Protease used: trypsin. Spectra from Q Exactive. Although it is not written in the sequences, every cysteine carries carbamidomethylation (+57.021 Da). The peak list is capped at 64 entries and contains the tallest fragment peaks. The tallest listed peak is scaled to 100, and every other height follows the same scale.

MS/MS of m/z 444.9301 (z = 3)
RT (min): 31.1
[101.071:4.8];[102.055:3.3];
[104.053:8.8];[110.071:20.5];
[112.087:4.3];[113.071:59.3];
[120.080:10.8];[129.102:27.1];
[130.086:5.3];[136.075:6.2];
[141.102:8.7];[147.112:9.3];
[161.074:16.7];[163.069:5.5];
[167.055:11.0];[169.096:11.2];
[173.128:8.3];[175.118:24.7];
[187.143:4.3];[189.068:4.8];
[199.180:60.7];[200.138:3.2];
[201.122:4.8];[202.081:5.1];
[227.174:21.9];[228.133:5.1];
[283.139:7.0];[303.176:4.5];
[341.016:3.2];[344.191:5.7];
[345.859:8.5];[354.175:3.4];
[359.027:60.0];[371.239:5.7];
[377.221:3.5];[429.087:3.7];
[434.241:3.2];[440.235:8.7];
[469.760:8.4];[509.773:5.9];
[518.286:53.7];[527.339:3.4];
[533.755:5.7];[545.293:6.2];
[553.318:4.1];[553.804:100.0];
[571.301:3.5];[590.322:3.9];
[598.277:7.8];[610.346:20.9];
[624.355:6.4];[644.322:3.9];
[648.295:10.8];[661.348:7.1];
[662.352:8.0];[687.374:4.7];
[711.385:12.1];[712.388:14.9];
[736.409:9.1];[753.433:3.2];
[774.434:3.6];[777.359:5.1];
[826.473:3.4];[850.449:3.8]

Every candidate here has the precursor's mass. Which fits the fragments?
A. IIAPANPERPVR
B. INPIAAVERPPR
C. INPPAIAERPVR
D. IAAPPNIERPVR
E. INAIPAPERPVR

A: IIAPANPERPVR.

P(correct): 99%
Fragment ions: {"y1+": 175.118, "y3+": 371.239, "y4+": 527.339, "y6+": 753.433, "y6++": 377.221, "y7++": 434.241, "y8++": 469.760, "y9++": 518.286, "y9+++": 345.859, "y10++": 553.804, "y11++": 610.346, "b2+": 227.174, "y6-NH3+": 736.409, "y7-NH3+": 850.449, "y9-NH3++": 509.773, "y10-NH3++": 545.293, "a2+": 199.180, "int AP-CO": 141.102, "int AP": 169.096, "int PAN": 283.139, "int APAN": 354.175, "Imm-E": 102.055, "Imm-R-NH3": 112.087}